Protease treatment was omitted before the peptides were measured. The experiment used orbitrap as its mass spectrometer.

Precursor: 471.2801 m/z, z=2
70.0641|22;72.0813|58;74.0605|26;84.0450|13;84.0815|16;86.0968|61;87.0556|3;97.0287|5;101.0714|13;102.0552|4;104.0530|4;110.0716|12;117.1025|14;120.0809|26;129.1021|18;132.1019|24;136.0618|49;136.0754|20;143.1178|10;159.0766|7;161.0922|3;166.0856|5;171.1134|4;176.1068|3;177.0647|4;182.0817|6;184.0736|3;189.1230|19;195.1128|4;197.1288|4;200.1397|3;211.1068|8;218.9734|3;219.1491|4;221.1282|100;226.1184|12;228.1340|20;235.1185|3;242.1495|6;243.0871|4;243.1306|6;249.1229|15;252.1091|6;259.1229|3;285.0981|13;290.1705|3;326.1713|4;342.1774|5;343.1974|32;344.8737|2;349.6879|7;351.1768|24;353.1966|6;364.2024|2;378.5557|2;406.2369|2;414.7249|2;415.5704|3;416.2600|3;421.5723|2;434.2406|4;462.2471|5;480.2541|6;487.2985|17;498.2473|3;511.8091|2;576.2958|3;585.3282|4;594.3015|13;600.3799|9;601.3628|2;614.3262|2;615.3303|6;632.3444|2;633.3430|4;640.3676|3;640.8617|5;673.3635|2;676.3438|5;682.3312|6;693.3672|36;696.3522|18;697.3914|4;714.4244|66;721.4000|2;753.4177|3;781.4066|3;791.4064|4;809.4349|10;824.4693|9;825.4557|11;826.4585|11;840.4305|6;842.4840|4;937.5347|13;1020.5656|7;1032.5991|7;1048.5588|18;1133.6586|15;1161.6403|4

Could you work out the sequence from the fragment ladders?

The precursor sits at m/z 471.2801 with charge 2+, so the neutral mass is 940.546 Da.

y series, read from the C-terminus, beginning at water plus a proton (19.018):
y1 132.1019: +113.0841 = L/I
y3 416.2600: +284.1581 = a gap (could be Q + R, in either order)
y4 487.2985: +71.0385 = A
y5 600.3799: +113.0814 = L/I
y6 714.4244: +114.0445 = N
y7 842.4840: +128.0596 = Q
Last y -> MH+ (whole peptide): 99.07 = V

b ions: N-terminus first, starting mass one proton (1.007):
b2 228.1340: +227.1267 = a gap (could be A + R, or L/I + N, or Q + V, in either order)
b3 342.1774: +114.0434 = N

These steps get as far as VQNLA{284.1581}L, leaving the gaps open. Read L as L or I.

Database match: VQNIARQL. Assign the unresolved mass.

RQ accounts for the 284.1581 gap (calc. 284.160).
Calculated mass 940.545 Da; observed 940.546 Da.

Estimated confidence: 99%
Matched peaks:
Imm-V 72.08
Imm-Q-NH3 84.05
Imm-L/I 86.10
Imm-N 87.06
Imm-Q 101.07
y_1 132.10
a_2 200.14
b_2-NH3 211.11
b_2 228.13
y_2-H2O 242.15
y_2-NH3 243.13
b_3 342.18
y_3 416.26
y_4 487.30
y_5 600.38
y_6 714.42
y_7-NH3 825.46
y_7-NH3 13C 826.46
y_7 842.48